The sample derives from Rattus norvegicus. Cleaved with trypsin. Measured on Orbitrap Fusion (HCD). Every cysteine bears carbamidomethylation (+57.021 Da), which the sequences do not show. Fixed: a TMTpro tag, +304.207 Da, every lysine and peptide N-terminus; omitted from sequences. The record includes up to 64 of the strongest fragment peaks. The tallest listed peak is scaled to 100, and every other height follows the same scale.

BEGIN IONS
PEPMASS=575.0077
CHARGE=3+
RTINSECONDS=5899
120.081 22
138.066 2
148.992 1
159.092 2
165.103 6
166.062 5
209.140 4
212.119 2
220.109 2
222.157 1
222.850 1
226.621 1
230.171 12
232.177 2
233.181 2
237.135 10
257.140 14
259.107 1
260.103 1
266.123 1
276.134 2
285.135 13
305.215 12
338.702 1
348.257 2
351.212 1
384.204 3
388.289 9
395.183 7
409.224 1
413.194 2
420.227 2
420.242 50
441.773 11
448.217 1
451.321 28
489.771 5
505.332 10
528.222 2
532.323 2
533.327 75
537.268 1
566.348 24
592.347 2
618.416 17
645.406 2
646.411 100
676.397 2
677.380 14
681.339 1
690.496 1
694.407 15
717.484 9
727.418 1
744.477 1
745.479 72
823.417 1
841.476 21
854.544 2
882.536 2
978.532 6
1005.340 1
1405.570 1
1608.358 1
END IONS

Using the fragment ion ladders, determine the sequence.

A precursor at m/z 575.0077 with charge 3+ means a neutral mass of 1722.001 Da.

We read the y series from the C-terminus, starting from water plus a proton (19.018):
y1 451.321: +432.303 = K(+304.21)
y2 566.348: +115.027 = D
y3 694.407: +128.059 = Q
y4 841.476: +147.069 = F
y5 978.532: +137.056 = H
The gap from the last y ion to the whole peptide (MH+) is 744.48, which corresponds to a gap that this step does not resolve

For the b series, read from the N-terminus and start from a proton (1.007):
b1 420.242: +419.235 = D with the terminal +304.21
b2 533.327: +113.085 = L/I
b3 646.411: +113.084 = L/I
b4 745.479: +99.068 = V
b5 882.536: +137.057 = H

The matching sequence is DLIVHFQDK, which has a calculated mass of 1721.996 Da. The mass differences alone cannot distinguish L from I.

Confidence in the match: firm
Fragment ions: 120.081 = imm. F, 209.140 = internal VH-CO, 237.135 = internal VH, 257.140 = internal HF-CO, 276.134 = internal FQ, 285.135 = internal HF, 305.215 = whole tag, 338.702 = y3-H2O²⁺, 384.204 = internal VHF, 413.194 = internal HFQ, 420.242 = b1, 441.773 = b5²⁺, 451.321 = y1, 489.771 = y5²⁺, 505.332 = a2, 528.222 = internal HFQD, 533.327 = b2, 566.348 = y2, 618.416 = a3, 646.411 = b3, 676.397 = y3-H2O, 677.380 = y3-NH3, 694.407 = y3, 717.484 = a4, 745.479 = b4, 841.476 = y4, 854.544 = a5, 882.536 = b5, 978.532 = y5